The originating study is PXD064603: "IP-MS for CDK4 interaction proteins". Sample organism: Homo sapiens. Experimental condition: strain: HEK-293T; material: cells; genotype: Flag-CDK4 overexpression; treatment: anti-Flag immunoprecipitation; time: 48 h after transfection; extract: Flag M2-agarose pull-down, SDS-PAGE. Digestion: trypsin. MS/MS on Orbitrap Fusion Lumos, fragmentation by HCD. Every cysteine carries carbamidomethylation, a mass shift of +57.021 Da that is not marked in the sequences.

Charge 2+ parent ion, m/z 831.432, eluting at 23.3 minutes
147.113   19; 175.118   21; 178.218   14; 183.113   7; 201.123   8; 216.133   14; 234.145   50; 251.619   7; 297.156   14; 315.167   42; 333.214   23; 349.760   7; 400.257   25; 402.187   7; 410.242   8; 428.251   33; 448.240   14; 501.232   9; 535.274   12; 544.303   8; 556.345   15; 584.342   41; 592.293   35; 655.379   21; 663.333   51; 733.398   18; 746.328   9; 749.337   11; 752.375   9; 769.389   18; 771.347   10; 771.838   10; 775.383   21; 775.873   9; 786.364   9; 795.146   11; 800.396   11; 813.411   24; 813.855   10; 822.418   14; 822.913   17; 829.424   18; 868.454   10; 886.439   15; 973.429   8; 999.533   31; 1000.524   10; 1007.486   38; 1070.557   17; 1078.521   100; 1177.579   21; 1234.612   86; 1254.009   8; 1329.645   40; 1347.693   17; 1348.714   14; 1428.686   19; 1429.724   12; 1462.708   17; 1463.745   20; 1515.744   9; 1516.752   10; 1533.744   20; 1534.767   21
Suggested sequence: no reliable match